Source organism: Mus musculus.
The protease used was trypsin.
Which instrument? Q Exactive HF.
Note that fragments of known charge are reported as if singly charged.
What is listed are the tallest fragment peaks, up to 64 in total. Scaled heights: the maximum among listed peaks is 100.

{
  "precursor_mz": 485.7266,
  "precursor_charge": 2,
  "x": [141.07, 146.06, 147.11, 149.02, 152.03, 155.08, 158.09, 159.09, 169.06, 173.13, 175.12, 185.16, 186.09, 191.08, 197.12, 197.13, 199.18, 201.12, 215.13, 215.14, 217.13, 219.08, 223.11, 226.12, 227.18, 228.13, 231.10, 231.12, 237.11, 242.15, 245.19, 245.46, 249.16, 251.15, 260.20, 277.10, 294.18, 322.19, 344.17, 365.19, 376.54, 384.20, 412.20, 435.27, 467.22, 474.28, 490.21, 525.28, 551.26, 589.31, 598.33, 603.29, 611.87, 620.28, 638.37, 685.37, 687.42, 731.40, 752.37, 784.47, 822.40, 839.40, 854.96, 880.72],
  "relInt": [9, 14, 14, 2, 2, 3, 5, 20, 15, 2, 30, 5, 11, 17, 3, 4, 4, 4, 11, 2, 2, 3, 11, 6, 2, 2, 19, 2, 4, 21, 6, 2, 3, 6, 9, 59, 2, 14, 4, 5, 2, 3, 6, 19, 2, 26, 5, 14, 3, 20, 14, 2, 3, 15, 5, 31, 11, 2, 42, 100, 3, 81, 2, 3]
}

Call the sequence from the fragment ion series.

The 2+ precursor at m/z 485.7266 corresponds to a neutral mass of 969.439 Da.

The y series goes from the C-terminus, and its starting value is water plus a proton (19.018):
y1 175.12: +156.10 = R
y3 474.28: +299.16 = a gap that may be L/I + W (this step gives no order)
y4 589.31: +115.03 = D
y5 752.37: +163.06 = Y
y6 839.40: +87.03 = S
Remaining mass between the last y ion and MH+: 131.05 = M

From these steps alone: MSYD<gap 299.16>R.

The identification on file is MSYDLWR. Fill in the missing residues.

LW weighs 299.163, for the gap of 299.16.
Total: 969.438 Da calculated, 969.439 Da from the precursor.

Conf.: 0.99
Fragment matches: 175.12 is y1+ +R, 474.28 is y3+ +LW, 589.31 is y4+ +D, 752.37 is y5+ +Y, 839.40 is y6+ +S, 219.08 is b2+ +MS, 158.09 is y1-NH3+, 344.17 is y2-NH3+, 191.08 is a2+, 159.09 is Imm-W